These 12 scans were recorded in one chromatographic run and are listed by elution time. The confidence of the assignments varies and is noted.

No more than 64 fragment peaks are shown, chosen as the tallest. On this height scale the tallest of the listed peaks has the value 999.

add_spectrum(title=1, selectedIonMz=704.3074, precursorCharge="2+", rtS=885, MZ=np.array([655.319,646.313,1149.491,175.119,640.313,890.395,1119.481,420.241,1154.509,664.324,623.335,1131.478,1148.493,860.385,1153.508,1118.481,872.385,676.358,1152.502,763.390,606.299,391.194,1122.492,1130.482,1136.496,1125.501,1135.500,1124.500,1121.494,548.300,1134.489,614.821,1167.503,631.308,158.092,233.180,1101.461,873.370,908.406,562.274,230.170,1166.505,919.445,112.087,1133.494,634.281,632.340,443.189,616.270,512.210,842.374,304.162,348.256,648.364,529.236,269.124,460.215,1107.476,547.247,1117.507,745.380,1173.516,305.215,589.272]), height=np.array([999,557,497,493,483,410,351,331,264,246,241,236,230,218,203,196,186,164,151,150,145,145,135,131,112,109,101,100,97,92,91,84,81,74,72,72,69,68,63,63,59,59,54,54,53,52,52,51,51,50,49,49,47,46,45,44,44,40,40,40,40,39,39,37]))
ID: [+304.2071]-DQQSSS[+79.9663]SER
Conf.: fairly high, 90%
Close rivals: [+304.2071]-DQQSS[+79.9663]SSER (very low, 5%)
The peaks do not settle the modification site.
Theoretical neutral mass: 1406.6000 Da
Protein match: Serine/arginine repetitive matrix protein 2 (SRRM2, Q9UQ35)
Species: Homo sapiens
Observed mass: 1406.600 Da
Assigned peaks (first sequence):
655.319: precursor-H3PO4²⁺
175.119: y1
890.395: y8-H3PO4
420.241: b1
676.358: b3
763.390: b4
391.194: y3
548.300: b2
158.092: y1-NH3
919.445: b6-H3PO4
112.087: imm R-NH3
634.281: y6-H3PO4
304.162: y2
648.364: a3
460.215: y4-H3PO4
547.247: y5-H3PO4
745.380: b4-H2O
305.215: whole tag

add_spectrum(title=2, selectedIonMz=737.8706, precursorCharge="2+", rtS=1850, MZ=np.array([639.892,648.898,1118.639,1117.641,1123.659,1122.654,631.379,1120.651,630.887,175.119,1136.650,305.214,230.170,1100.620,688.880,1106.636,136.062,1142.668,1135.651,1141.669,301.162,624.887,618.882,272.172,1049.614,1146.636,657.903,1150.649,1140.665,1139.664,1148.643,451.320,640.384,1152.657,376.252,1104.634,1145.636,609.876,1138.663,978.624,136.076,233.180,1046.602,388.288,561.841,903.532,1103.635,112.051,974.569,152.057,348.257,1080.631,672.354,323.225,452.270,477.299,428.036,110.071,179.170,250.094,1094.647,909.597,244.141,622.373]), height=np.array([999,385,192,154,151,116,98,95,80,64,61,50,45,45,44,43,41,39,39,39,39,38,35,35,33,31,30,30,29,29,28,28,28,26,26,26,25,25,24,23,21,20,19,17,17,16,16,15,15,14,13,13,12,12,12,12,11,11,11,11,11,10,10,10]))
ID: [+304.2071]-ATK[+304.2071]S[+79.9663]GS[+79.9663]R
Conf.: fairly high, 90%
Theoretical neutral mass: 1473.7239 Da
Protein match: Scaffold attachment factor B1 (SAFB, Q15424)
Species: Homo sapiens
Observed mass: 1473.727 Da
Assigned peaks:
175.119: y1
305.214: whole tag
688.880: precursor-H3PO4²⁺
301.162: y3-H3PO4
376.252: b1
978.624: b4-H3PO4
348.257: a1
477.299: b2
909.597: b3
244.141: y2-H3PO4

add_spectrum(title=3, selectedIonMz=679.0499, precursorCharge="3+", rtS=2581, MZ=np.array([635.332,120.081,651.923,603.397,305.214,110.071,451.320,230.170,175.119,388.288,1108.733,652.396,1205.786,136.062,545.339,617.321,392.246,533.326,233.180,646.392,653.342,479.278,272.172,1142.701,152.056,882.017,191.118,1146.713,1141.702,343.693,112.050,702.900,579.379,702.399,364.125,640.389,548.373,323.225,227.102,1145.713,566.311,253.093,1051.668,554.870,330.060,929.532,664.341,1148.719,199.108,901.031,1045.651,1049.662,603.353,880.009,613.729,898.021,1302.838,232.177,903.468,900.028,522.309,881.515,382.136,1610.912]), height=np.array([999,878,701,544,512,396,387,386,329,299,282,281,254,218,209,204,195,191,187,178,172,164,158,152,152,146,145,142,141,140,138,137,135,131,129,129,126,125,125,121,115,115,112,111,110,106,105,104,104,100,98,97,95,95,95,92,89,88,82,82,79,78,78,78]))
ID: [+304.2071]-SSSS[+79.9663]PPPK[+304.2071]QK[+304.2071]
Conf.: high, 98%
Theoretical neutral mass: 2034.1332 Da
Protein match: Serine/arginine repetitive matrix protein 2 (SRRM2, Q9UQ35)
Species: Homo sapiens
Observed mass: 2034.128 Da
Assigned peaks:
635.332: b4-H3PO4
651.923: y6²⁺
603.397: y5²⁺
305.214: whole tag
451.320: y1
1108.733: y4
1205.786: y5
392.246: b1
646.392: precursor-H3PO4³⁺
479.278: b2
579.379: y2
566.311: b3
554.870: y4²⁺
1302.838: y6

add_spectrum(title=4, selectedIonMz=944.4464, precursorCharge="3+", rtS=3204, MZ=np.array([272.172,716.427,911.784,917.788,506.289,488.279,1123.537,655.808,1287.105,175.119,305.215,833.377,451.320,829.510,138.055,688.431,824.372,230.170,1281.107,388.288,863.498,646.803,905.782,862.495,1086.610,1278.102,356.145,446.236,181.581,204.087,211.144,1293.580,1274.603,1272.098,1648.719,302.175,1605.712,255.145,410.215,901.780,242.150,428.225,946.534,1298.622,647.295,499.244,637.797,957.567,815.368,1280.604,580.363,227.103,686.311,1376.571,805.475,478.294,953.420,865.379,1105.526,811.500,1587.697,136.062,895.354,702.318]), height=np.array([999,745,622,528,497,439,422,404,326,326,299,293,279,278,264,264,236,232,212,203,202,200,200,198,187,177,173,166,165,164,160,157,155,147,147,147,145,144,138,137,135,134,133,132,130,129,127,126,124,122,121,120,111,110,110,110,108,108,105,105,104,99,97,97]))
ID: [+304.2071]-GGSPIIQEPEEPSEHREESS[+79.9663]PR
Conf.: low, 60%
Close rivals: [+304.2071]-GGSPIIQEPEEPS[+79.9663]EHREESSPR (very low, 25%)
The peaks do not settle the modification site.
Protein match: Ankyrin-2 (ANK2, Q01484)
Species: Homo sapiens
Observed mass: 2830.317 Da
Assigned peaks (first sequence):
272.172: y2
716.427: b5
911.784: precursor-H3PO4³⁺
506.289: b3
488.279: b3-H2O
175.119: y1
305.215: whole tag
829.510: b6
688.431: a5
824.372: y14-H3PO4²⁺
646.803: y11-H3PO4²⁺
1086.610: b8
356.145: int EPE
255.145: y2-NH3
428.225: y4-H3PO4
957.567: b7
686.311: y6-H3PO4
478.294: a3
811.500: b6-H2O

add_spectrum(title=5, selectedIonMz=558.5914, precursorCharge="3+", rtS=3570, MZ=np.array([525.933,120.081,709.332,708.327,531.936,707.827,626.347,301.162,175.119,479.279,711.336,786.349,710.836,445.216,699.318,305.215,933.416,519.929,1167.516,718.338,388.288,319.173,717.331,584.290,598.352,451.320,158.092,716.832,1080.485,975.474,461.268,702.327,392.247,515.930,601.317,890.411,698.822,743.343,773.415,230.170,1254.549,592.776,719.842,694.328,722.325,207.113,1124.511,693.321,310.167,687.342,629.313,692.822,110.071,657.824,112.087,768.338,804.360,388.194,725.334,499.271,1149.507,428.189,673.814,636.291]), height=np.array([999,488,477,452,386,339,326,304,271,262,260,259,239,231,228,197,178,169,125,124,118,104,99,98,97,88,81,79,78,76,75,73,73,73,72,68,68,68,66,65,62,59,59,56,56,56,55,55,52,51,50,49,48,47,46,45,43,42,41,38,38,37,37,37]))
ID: [+304.2071]-SSFFSDRGS[+79.9663]GSR
Conf.: high, 98%
Theoretical neutral mass: 1672.7531 Da
Protein match: ATP-dependent RNA helicase DDX3X (DDX3X, O00571)
Species: Homo sapiens
Observed mass: 1672.752 Da
Assigned peaks:
525.933: precursor-H3PO4³⁺
120.081: imm F
626.347: b3
301.162: y3-H2O
175.119: y1
479.279: b2
445.216: y5-H3PO4
305.215: whole tag
319.173: y3
598.352: a3
158.092: y1-NH3
975.474: b6
461.268: b2-H2O
392.247: b1
601.317: y6-H3PO4
773.415: b4
592.776: y11-H3PO4²⁺
629.313: b9-H3PO4²⁺
657.824: b10-H3PO4²⁺
112.087: imm R-NH3
388.194: y4-H3PO4

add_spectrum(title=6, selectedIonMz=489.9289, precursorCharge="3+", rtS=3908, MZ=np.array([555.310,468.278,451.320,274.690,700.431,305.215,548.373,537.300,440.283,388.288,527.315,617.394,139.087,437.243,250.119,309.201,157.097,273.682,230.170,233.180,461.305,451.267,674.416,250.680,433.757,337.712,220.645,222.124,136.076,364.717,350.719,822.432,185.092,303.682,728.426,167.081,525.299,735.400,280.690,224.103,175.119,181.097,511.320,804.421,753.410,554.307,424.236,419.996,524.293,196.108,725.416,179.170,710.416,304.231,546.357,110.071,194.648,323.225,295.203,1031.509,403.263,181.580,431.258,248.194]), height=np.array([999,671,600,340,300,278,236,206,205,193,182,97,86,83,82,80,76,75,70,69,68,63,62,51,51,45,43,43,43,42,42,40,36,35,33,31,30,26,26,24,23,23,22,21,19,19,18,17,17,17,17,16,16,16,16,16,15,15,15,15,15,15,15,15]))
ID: [+304.2071]-YSPTS[+79.9663]PK[+304.2071]
Conf.: high, 99%
Theoretical neutral mass: 1466.7667 Da
Protein match: DNA-directed RNA polymerase II subunit RPB1 (POLR2A, P24928)
Species: Homo sapiens
Observed mass: 1466.765 Da
Assigned peaks:
555.310: b2
468.278: b1
451.320: y1
274.690: y2²⁺
305.215: whole tag
548.373: y2
537.300: b2-H2O
440.283: a1
527.315: a2
617.394: y3-H3PO4
309.201: y3-H3PO4²⁺
157.097: int SP-CO
136.076: imm Y
822.432: b5-H3PO4
185.092: int SP
167.081: int SP-H2O
735.400: b4-H2O
753.410: b4
725.416: a4

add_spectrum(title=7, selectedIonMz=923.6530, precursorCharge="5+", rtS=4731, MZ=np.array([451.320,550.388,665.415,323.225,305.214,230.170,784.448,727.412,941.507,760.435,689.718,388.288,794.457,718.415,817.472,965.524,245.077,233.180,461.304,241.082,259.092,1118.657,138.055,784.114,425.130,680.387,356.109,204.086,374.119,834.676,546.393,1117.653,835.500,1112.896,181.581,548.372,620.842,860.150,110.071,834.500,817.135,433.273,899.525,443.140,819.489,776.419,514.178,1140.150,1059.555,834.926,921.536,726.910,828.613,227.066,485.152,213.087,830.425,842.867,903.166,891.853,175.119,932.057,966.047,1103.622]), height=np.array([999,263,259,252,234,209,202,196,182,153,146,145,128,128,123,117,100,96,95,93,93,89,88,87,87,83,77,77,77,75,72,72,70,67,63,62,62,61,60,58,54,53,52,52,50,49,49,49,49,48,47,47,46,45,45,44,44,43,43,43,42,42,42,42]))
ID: [+304.2071]-LK[+304.2071]C[+57.0215]GSGPVHISGQHLVAVEEDAES[+79.9663]EDEEEEDVK[+304.2071]
Conf.: low, 55%
Close rivals: [+304.2071]-LK[+304.2071]C[+57.0215]GS[+79.9663]GPVHISGQHLVAVEEDAESEDEEEEDVK[+304.2071] (very low, 20%); [+304.2071]-LK[+304.2071]C[+57.0215]GSGPVHIS[+79.9663]GQHLVAVEEDAESEDEEEEDVK[+304.2071] (very low, 15%)
The peaks do not settle the modification site.
Protein match: Nucleophosmin (NPM1, P06748)
Species: Homo sapiens
Observed mass: 4613.229 Da
Assigned peaks (first sequence):
451.320: y1
550.388: y2
665.415: y3
305.214: whole tag
784.448: b17³⁺ iso1
727.412: b15³⁺
941.507: b21³⁺
760.435: b16³⁺
689.718: b14³⁺
794.457: y4
817.472: b18³⁺ iso1
784.114: b17³⁺
356.109: int EED-H2O
374.119: int EED
860.150: b19³⁺
110.071: imm H
817.135: b18³⁺
1140.150: b16²⁺
903.166: b20³⁺

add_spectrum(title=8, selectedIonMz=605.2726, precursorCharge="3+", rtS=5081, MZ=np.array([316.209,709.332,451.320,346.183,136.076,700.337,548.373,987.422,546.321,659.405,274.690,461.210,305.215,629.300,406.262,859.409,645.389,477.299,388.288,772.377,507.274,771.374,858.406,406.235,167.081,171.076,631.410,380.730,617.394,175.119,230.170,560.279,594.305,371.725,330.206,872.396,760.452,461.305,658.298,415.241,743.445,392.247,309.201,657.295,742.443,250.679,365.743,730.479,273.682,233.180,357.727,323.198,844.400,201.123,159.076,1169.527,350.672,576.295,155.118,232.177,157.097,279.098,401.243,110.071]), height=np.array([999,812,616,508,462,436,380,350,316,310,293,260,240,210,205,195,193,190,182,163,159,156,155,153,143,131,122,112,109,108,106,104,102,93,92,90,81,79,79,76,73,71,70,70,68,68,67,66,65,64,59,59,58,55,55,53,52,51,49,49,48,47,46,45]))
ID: [+304.2071]-TAS[+79.9663]LTSAAS[+79.9663]VDGNR
Conf.: high, 98%
Theoretical neutral mass: 1812.7981 Da
Protein match: Protein NDRG2 (NDRG2, Q9UN36)
Species: Homo sapiens
Observed mass: 1812.796 Da
Assigned peaks:
346.183: y3
700.337: y7-H3PO4
546.321: b3-H3PO4
659.405: b4-H3PO4
461.210: y4
305.215: whole tag
629.300: y6-H3PO4
406.262: b1
477.299: b2
771.374: y8-H3PO4
858.406: y9-H3PO4
175.119: y1
560.279: y5
760.452: b5-H3PO4
350.672: y7-H3PO4²⁺

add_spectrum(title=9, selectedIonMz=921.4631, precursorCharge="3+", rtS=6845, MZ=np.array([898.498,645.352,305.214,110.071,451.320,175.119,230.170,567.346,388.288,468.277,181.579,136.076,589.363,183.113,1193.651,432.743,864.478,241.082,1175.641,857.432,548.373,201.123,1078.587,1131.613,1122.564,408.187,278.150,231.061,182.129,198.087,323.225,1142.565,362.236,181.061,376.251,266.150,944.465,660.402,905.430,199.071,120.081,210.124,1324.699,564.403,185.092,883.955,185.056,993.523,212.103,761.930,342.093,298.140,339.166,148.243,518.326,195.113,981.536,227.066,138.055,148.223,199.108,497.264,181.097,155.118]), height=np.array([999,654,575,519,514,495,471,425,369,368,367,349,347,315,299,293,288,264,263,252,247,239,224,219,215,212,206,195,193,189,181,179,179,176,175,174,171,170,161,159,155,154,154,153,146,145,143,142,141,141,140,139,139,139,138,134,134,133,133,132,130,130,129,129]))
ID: [+304.2071]-GPGEPDSPTPLHPPT[+79.9663]PPILSTDR
Conf.: fairly high, 90%
Theoretical neutral mass: 2761.3649 Da
Protein match: Histone-lysine N-methyltransferase 2A (KMT2A, Q03164)
Species: Homo sapiens
Observed mass: 2761.367 Da
Assigned peaks:
898.498: y8
645.352: b4
305.214: whole tag
110.071: imm H
175.119: y1
1175.641: y11-H3PO4
857.432: b6
1078.587: y10-H3PO4
1142.565: b9
362.236: b1
944.465: b7
883.955: b15-H3PO4²⁺
981.536: y9-H3PO4

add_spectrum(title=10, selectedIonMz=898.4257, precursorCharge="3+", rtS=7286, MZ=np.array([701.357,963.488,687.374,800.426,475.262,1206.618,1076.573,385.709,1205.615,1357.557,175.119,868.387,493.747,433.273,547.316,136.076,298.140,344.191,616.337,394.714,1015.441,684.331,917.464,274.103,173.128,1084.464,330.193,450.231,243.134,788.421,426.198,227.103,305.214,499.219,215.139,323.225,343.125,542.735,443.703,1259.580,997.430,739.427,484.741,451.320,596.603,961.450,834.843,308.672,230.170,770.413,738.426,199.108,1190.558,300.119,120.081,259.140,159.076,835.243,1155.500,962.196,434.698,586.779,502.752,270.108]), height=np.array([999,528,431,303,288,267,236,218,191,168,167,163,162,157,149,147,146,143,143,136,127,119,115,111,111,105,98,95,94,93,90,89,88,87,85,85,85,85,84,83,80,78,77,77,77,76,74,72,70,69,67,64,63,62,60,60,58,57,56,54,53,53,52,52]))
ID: [+304.2071]-QNS[+79.9663]ATESADSIEIYVPEAQTR
Conf.: high, 99%
Theoretical neutral mass: 2692.2554 Da
Protein match: Disks large-associated protein 4 (DLGAP4, Q9Y2H0)
Species: Homo sapiens
Observed mass: 2692.255 Da
Assigned peaks:
701.357: y6
963.488: y8
687.374: b4-H3PO4
800.426: y7
475.262: y4
1206.618: y10 iso1
1076.573: y9
1205.615: y10
1357.557: b10-H2O
175.119: y1
868.387: b5-H2O
433.273: b1
547.316: b2
136.076: imm Y
298.140: int PEA
616.337: b3-H3PO4
1015.441: b6
684.331: y6-NH3
917.464: b6-H3PO4
274.103: int SAD
1084.464: b7-H2O
243.134: int IE
788.421: b5-H3PO4
426.198: int PEAQ
227.103: int PE
305.214: whole tag
215.139: int IE-CO
997.430: b6-H2O
199.108: int PE-CO
1190.558: b9-H3PO4
259.140: y2-NH3
159.076: int SA
1155.500: b8-H2O

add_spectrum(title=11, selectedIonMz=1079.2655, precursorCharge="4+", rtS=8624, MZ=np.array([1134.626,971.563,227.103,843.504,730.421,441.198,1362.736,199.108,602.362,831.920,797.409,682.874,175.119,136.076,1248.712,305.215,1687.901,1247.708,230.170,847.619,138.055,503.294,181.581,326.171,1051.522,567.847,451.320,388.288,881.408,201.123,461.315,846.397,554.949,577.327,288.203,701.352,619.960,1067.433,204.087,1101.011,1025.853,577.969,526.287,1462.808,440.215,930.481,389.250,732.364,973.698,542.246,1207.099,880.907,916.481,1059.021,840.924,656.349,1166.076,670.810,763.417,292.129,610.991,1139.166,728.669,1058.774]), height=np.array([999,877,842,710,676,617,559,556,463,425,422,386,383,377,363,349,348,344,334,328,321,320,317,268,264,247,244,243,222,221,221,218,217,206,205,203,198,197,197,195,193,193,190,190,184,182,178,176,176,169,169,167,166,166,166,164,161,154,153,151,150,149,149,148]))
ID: [+304.2071]-RK[+304.2071]GS[+79.9663]DDDGGDS[+79.9663]PVQDIDTPEVDLYQLQVNTLR
Conf.: low, 60%
Close rivals: [+304.2071]-RK[+304.2071]GS[+79.9663]DDDGGDSPVQDIDT[+79.9663]PEVDLYQLQVNTLR (very low, 35%)
The peaks do not settle the modification site.
Protein match: Histone deacetylase complex subunit SAP30 (SAP30, O75446)
Species: Homo sapiens
Observed mass: 4313.033 Da
Assigned peaks (first sequence):
1134.626: y9
971.563: y8
227.103: int PE
843.504: y7
730.421: y6
441.198: int PEVD
1362.736: y11
199.108: int TP
602.362: y5
797.409: b10-H3PO4²⁺
682.874: b7-H3PO4²⁺
175.119: y1
136.076: imm Y
1248.712: y10 iso1
305.215: whole tag
1687.901: y14
1247.708: y10
503.294: y4
326.171: int PEV
567.847: b5-H3PO4²⁺
881.408: b11-H3PO4²⁺ iso1
461.315: b1
846.397: b10²⁺
288.203: y2
440.215: int PVQD
389.250: y3
880.907: b11-H3PO4²⁺
292.129: int YQ

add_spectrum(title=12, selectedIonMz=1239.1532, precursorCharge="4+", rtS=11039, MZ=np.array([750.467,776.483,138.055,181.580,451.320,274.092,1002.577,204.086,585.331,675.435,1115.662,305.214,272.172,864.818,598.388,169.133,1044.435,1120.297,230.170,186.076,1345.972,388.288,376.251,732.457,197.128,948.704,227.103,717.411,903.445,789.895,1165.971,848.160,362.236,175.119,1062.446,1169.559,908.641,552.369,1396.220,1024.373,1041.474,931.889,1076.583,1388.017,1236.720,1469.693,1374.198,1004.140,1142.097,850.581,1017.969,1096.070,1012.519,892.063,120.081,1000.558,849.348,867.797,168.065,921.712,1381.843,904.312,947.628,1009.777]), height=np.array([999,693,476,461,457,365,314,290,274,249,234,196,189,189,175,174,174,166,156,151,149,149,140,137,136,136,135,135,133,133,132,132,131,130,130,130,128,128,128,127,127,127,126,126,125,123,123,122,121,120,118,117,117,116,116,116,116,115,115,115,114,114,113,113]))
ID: [+304.2071]-LGSLTPEIVST[+79.9663]PSS[+79.9663]PEEEDK[+304.2071]SILNAVVLIDDSVPTTK[+304.2071]
Conf.: very low, 10%
Close rivals: [+304.2071]-LGSLTPEIVSTPSS[+79.9663]PEEEDK[+304.2071]SILNAVVLIDDS[+79.9663]VPTTK[+304.2071] (very low, 5%); [+304.2071]-LGSLTPEIVST[+79.9663]PSSPEEEDK[+304.2071]SILNAVVLIDDS[+79.9663]VPTTK[+304.2071] (very low, 5%)
The peaks do not settle the modification site.
Observed mass: 4952.584 Da
Assigned peaks (first sequence):
750.467: y4
776.483: b5
451.320: y1
1002.577: b7
675.435: b4
1115.662: b8
305.214: whole tag
732.457: y4-H2O
552.369: y2

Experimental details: Taxonomy: Homo sapiens. Organoids were sonicated and digested with trypsin on S-Traps, then labelled in five TMTpro 16-plexes with a pooled reference channel. Peptides were split for high-pH reverse-phase fractionation (8 fractions) and Fe-NTA phosphopeptide enrichment (5 fractions), then analysed on an Orbitrap Fusion Lumos. Recorded for this sample: material: cortical organoids. The sample was digested using trypsin. Spectra from Orbitrap Fusion Lumos, fragmentation method HCD.